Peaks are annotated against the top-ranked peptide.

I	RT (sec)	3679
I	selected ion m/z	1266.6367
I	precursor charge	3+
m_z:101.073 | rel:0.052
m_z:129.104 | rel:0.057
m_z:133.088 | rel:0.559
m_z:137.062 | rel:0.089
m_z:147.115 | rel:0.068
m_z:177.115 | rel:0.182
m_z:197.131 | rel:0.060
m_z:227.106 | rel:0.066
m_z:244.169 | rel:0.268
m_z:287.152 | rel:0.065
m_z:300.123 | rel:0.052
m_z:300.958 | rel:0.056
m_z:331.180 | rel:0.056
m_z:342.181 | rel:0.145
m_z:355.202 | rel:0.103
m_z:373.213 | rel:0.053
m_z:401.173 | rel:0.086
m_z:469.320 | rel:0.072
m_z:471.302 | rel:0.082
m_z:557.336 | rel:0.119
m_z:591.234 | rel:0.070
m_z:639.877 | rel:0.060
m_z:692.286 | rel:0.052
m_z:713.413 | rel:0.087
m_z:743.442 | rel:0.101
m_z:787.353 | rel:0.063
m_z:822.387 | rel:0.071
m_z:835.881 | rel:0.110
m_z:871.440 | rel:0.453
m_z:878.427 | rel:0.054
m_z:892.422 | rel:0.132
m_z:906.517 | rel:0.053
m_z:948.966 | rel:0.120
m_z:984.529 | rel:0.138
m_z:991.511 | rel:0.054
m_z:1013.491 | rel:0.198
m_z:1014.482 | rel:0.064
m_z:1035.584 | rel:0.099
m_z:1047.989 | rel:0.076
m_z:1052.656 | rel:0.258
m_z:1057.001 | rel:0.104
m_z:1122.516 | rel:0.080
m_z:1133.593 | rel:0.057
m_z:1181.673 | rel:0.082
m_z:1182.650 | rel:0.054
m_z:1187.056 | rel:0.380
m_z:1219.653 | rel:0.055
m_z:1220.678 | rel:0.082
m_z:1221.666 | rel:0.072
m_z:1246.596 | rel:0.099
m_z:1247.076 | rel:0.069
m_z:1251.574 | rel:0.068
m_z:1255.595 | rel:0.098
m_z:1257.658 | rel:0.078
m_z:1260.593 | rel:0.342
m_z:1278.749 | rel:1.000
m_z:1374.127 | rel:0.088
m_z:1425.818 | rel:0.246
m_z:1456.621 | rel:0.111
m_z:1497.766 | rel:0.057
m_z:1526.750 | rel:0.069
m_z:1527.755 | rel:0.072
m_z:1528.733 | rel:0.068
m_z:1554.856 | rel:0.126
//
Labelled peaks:
m/z 147.115: y1 +K
m/z 244.169: y2 +P
m/z 373.213: y3 +E
m/z 557.336: y5 +AI
m/z 743.442: y7 +SV
m/z 1052.656: y10 +PVI
m/z 1278.749: y12 +PE
m/z 639.877: y12(2+)
m/z 1425.818: y13 +F
m/z 713.413: y13(2+)
m/z 1554.856: y14 +E
m/z 591.234: b6
m/z 692.286: b7 +T
m/z 835.881: b15(2+)
m/z 892.422: b16(2+) +I
m/z 948.966: b17(2+) +L
m/z 1013.491: b18(2+) +E
m/z 1057.001: b19(2+) +S
m/z 1122.516: b20(2+) +M
m/z 1187.056: b21(2+) +E
m/z 1260.593: b22(2+) +F
m/z 129.104: y1-18
m/z 355.202: y3-18
m/z 300.123: b3-18
m/z 401.173: b4-18
m/z 787.353: b8-18
m/z 1456.621: b13-18
m/z 1047.989: b19-18(2+)
m/z 1251.574: b22-18(2+)
m/z 197.131: internal PV
m/z 227.106: internal PE
Putative IDs: {"N(deam)TTTGDTLC(cam)DEKHPVILESMEFPEPVISVAIEPK": "95%"}
Modified residues: deamidation on N1 and carbamidomethylation on C9
Elemental formula: C166H265N39O58S2
Mass error: +12.0 ppm
Matched intensity: 58%
Bond coverage: 16 of 33
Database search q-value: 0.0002
Protein: Elongation factor G (fusA, A0A1D2JVD7)
Taxon: Brochothrix thermosphacta
Residues the ladder does not order: N1-D6, L8-V15, P23-E24, P25-I27, S28-V29, A30-I31

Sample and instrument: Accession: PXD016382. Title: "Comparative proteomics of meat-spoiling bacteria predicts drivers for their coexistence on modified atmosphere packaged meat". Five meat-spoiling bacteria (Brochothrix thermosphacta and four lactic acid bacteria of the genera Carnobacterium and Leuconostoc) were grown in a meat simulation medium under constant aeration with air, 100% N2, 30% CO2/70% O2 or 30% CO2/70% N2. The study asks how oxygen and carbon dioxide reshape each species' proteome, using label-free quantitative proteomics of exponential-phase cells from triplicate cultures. Sample details: material: bacterial cells; medium: meat simulation medium; time: exponential growth phase. Protease for the digest: trypsin. Tandem mass spectra were obtained on Q Exactive HF-X by means of HCD fragmentation.